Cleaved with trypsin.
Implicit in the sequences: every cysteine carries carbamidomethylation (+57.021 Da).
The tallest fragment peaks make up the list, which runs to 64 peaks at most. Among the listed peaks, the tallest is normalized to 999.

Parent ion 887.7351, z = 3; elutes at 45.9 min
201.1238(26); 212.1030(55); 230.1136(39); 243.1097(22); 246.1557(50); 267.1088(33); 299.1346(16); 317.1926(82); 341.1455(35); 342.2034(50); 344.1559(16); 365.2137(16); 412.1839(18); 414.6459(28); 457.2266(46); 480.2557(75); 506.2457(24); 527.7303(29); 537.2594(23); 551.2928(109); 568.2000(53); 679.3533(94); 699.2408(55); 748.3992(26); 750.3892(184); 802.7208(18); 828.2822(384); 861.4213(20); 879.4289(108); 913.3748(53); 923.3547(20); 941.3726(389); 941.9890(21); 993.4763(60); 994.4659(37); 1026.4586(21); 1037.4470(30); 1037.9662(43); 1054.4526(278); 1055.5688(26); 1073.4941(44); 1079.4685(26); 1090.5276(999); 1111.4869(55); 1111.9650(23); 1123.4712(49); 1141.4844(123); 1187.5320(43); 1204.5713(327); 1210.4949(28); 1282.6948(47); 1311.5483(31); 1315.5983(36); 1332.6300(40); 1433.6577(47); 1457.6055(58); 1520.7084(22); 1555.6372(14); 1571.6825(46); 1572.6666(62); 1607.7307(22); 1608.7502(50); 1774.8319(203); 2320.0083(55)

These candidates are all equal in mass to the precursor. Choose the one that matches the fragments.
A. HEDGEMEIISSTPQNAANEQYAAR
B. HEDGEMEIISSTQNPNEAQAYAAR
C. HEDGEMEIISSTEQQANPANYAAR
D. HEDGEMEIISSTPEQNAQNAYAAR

Option B, HEDGEMEIISSTQNPNEAQAYAAR.

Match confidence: near certain
What each peak is: {"246.16": "y2", "317.19": "y3", "480.26": "y4", "551.29": "y5", "679.35": "y6", "750.39": "y7", "879.43": "y8", "993.48": "y9", "1090.53": "y10", "1204.57": "y11", "1332.63": "y12", "1520.71": "y14", "1607.73": "y15", "267.11": "b2", "568.20": "b5", "699.24": "b6", "828.28": "b7", "414.65": "b7(2+)", "941.37": "b8", "1054.45": "b9", "527.73": "b9(2+)", "1141.48": "b10", "861.42": "y8-18", "1073.49": "y10-17", "537.26": "y10-17(2+)", "1187.53": "y11-17", "1315.60": "y12-17", "923.35": "b8-18", "1123.47": "b10-18", "1210.49": "b11-18", "1311.55": "b12-18", "913.37": "a8", "1026.46": "a9", "201.12": "internal-IS", "212.10": "internal-NP", "230.11": "internal-TQ", "243.11": "internal-QN", "341.15": "internal-PNE", "344.16": "internal-TQN", "412.18": "internal-PNEA"}